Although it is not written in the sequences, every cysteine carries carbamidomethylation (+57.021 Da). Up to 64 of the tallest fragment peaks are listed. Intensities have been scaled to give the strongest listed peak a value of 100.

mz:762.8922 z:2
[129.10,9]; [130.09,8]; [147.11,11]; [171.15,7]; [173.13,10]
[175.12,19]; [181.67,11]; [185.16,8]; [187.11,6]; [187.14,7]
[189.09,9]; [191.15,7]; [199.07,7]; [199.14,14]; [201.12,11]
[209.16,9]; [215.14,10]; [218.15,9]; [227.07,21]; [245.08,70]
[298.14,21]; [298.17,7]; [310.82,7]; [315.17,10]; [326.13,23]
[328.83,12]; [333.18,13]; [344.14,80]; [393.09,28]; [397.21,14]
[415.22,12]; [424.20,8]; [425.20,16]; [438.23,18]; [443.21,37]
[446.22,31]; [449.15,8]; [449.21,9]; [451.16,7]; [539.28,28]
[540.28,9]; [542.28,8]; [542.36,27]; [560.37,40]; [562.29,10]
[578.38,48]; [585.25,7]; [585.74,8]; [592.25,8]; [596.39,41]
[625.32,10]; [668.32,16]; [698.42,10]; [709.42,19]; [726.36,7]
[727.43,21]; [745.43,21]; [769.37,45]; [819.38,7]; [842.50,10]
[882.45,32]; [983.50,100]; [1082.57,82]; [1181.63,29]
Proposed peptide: EDVVVTITETGYAK, 0.99
Modified residues: none
From protein: DNA gyrase subunit A (gyrA, P9WG47)
Protein's organism: Mycobacterium tuberculosis
Measured neutral mass: 1523.770 Da
Order not shown by the fragments: E1-D2, G11-Y12
What each peak is: 129.10 [y1-H2O+]; 130.09 [y1-NH3+]; 147.11 [y1+]; 171.15 [int. VV-CO]; 187.14 [int. TI-CO]; 199.14 [int. VV]; 201.12 [y2-NH3+]; 215.14 [int. TI]; 218.15 [y2+]; 227.07 [b2-H2O+]; 245.08 [b2+]; 326.13 [b3-H2O+]; 344.14 [b3+]; 415.22 [a4+]; 425.20 [b4-H2O+]; 438.23 [y4+]; 443.21 [b4+]; 539.28 [y5+]; 542.28 [b5+]; 625.32 [b6-H2O+]; 668.32 [y6+]; 769.37 [y7+]; 882.45 [y8+]; 983.50 [y9+]; 1082.57 [y10+]; 1181.63 [y11+]

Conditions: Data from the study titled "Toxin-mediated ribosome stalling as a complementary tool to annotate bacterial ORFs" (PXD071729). Taxon: Mycobacterium tuberculosis H37Rv. Protease for the digest: trypsin. The instrument used was Orbitrap Eclipse.